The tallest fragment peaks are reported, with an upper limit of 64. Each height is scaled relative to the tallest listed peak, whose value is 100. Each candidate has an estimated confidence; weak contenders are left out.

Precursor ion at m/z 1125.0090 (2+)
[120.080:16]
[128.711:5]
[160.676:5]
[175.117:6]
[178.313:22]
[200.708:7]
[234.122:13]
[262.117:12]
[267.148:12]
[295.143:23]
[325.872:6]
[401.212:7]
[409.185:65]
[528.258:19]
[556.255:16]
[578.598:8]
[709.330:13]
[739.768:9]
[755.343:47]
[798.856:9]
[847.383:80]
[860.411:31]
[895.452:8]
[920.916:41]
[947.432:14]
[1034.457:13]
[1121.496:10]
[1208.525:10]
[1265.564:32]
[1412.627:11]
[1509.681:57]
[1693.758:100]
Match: FFNFPSPFGSSSSPSTSSPER (confidence 99%)
Formula: C101H141N25O34
Theoretical neutral mass: 2248.0073 Da
Mass error: -1.7 ppm
Matched intensity: 89%
Residues the ladder does not order: P14-S18, P19-E20
Peak labels: 120.080 imm. F, 175.117 y(1), 234.122 internal-FN-28, 262.117 internal-FN, 267.148 a(2), 295.143 b(2), 401.212 y(3), 409.185 b(3), 528.258 a(4), 556.255 b(4), 755.343 y(15)(2+), 798.856 y(16)(2+), 847.383 y(17)(2+), 860.411 y(8), 920.916 y(18)(2+), 947.432 y(9), 1034.457 y(10), 1121.496 y(11), 1208.525 y(12), 1265.564 y(13), 1412.627 y(14), 1509.681 y(15), 1693.758 y(17)

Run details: Species listed for the study: Yarrowia lipolytica and Rhodotorula toruloides. Conditions of this sample: strain: IFO0880; material: cells; method: label-free data-dependent acquisition, Orbitrap Fusion Lumos. The peptides result from digestion with trypsin. The peptide ions were fragmented by HCD.